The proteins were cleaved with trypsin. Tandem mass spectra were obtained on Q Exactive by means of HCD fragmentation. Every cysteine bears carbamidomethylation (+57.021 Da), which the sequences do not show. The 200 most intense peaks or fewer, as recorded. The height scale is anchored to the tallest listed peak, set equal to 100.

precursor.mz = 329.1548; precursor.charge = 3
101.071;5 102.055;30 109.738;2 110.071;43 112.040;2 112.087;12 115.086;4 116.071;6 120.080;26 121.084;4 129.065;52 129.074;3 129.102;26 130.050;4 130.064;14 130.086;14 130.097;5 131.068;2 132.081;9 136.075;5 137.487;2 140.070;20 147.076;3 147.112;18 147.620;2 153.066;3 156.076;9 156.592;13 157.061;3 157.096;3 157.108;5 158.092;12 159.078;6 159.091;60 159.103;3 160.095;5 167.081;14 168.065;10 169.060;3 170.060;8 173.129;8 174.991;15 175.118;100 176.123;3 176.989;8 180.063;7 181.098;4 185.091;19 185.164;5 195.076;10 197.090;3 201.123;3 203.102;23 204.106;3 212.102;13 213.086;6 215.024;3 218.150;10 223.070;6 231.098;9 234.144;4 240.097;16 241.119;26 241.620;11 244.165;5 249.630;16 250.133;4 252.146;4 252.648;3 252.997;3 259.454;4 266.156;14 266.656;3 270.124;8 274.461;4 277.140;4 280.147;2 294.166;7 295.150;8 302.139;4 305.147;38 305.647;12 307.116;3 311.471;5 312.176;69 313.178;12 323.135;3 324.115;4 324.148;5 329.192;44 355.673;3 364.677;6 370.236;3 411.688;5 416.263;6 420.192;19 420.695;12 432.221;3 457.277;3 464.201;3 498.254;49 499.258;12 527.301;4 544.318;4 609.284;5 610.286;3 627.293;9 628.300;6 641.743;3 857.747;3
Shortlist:
* EQTEWHR | almost certain, 99%
Modified residues: none; Elemental formula: C42H60N14O14; Monoisotopic mass: 984.4413 Da; Cleavages seen: 5 of 6; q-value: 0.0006; Precursor neutral mass: 984.443 Da
Assigned peaks: y1 at 175.12 | y2 at 312.18 | y2++ at 156.59 | y3 at 498.25 | y3++ at 249.63 | y4 at 627.29 | y5++ at 364.68 | y1-H2O at 157.11 | y1-NH3 at 158.09 | y2-H2O at 294.17 | y2-NH3 at 295.15 | y3-NH3++ at 241.12 | y4-H2O at 609.28 | y4-H2O++ at 305.15 | y5-H2O++ at 355.67 | y6-NH3++ at 420.19 | b2-H2O at 240.10 | a1 at 102.06 | internal-TE-CO at 203.10 | internal-TE-H2O at 213.09 | internal-TE at 231.10 | immonium Q at 101.07 | immonium H at 110.07 | immonium R-NH3 at 112.09 | immonium W at 159.09 | immonium W 13C at 160.10 | y1 13C at 176.12 | internal-TE-CO 13C at 204.11 | y3-NH3++ 13C at 241.62 | y3++ 13C at 250.13 | y4-H2O++ 13C at 305.65 | y2 13C at 313.18 | y6-NH3++ 13C at 420.70 | y3 13C at 499.26 | y4-H2O 13C at 610.29 | y4 13C at 628.30